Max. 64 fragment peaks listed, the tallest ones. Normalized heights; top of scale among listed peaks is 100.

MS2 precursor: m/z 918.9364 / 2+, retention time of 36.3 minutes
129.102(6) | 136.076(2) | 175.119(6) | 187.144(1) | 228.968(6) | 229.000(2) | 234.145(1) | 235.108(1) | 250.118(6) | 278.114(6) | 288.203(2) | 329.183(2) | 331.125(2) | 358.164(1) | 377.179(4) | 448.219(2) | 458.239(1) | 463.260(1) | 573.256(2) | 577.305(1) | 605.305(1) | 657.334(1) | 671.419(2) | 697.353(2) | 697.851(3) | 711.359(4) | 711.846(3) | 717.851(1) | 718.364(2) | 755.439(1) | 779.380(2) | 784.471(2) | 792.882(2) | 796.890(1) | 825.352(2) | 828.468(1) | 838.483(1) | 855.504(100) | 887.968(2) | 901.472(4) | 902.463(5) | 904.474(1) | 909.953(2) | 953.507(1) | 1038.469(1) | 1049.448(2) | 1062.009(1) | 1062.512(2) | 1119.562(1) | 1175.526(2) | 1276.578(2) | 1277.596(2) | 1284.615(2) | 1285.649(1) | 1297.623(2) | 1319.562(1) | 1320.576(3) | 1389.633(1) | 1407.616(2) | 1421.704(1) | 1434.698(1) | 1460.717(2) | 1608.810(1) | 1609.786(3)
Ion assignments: 825.352 is y8 | 1038.469 is y10 +NV | 1175.526 is y11 +H | 1276.578 is y12 +T | 1389.633 is y13 +L | 1460.717 is y14 +A | 278.114 is b2 +NY | 377.179 is b3 +V | 448.219 is b4 +A | 1284.615 is b13 | 1421.704 is b14 +H | 711.359 is b14(2+) | 792.882 is b15(2+) +Y | 235.108 is y2-18 | 605.305 is b12-18(2+) | 250.118 is a2 | 136.076 is immonium Y
First choice: NYVALTHNVGGTGHYAY (confidence 0.99)
Mods: none | Elemental formula: C83H117N23O25 | Theoretical neutral mass: 1835.8591 Da | Error: -0.5 ppm | Explained intensity: 17% | Bonds covered: 10 of 16 | Termini: one end was not made by the enzyme | Order not shown by the fragments: N1-Y2, N8-V9, G10-G13, A16-Y17

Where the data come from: Conditions of this sample: organism: Metallosphaera javensis; material: whole cells; treatment: none (host monoculture). Digest: trypsin. Run on Orbitrap Exploris 480, fragmented with HCD.